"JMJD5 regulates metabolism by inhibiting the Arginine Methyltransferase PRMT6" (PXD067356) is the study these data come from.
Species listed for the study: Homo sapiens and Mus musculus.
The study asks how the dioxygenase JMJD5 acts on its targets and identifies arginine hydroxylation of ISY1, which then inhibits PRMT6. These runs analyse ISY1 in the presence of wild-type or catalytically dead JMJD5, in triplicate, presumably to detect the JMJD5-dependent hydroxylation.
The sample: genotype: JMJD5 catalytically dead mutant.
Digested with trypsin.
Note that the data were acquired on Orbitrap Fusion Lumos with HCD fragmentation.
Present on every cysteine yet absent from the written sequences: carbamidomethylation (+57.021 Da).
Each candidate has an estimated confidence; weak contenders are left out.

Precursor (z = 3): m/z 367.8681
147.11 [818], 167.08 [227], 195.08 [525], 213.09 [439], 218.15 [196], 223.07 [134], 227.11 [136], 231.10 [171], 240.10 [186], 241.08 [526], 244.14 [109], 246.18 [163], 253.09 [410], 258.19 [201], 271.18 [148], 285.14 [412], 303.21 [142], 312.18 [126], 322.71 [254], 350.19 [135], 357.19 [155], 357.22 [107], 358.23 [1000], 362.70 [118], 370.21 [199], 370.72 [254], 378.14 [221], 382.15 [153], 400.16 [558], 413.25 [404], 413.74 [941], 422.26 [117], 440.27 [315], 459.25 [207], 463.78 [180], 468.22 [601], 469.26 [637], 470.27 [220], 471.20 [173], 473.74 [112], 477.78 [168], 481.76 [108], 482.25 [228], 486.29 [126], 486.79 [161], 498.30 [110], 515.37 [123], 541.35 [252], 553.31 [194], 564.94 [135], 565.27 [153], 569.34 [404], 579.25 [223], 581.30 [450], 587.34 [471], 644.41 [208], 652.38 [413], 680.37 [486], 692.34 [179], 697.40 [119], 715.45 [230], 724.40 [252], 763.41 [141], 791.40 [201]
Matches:
- EEQAERLVK [0.99]
Modified residues: none
Formula: C46H80N14O17
Monoisotopic mass: 1100.5826 Da
Precursor mass error: -0.1 ppm
Intensity explained: 33%
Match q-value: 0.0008
Residues whose order the peaks leave open: R6-L7
Peak assignments: 147.11 [y1], 246.18 [y2], 515.37 [y4], 258.19 [y4++], 644.41 [y5], 322.71 [y5++], 715.45 [y6], 358.23 [y6++], 422.26 [y7++], 413.25 [y7-H2O++], 413.74 [y7-NH3++], 477.78 [y8-H2O++], 241.08 [b2-H2O], 231.10 [a2], 357.19 [AER internal], 470.27 [AERL internal], 498.30 [ERLV internal]